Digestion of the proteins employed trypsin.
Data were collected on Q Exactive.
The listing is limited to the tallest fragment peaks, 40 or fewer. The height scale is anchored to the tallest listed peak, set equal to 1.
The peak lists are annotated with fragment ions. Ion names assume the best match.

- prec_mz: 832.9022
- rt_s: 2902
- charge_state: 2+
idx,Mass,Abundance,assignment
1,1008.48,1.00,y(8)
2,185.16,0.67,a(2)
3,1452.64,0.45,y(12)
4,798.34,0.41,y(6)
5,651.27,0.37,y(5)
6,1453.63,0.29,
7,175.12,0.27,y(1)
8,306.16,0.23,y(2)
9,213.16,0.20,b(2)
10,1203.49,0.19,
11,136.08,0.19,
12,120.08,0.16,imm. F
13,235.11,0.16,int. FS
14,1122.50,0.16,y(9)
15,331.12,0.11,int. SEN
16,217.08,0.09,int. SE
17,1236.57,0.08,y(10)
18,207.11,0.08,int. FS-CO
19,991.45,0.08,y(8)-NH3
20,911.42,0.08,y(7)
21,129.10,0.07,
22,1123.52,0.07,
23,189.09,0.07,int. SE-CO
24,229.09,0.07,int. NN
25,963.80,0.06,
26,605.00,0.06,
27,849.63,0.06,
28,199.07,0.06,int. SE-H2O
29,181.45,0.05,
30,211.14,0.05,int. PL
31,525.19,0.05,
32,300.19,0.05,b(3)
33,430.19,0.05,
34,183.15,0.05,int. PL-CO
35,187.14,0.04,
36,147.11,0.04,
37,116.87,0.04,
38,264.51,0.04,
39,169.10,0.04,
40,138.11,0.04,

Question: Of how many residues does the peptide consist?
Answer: It has 14 residues.

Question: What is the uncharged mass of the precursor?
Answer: M = (m/z − 1.00728) × 2 = 1663.790 Da.

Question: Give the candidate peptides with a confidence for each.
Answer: VISENNPLFSEEMR
Estimated probability: 0.99

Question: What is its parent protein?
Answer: Lon protease (lon, S5ZQV9, Treponema pedis), residues 146 to 159.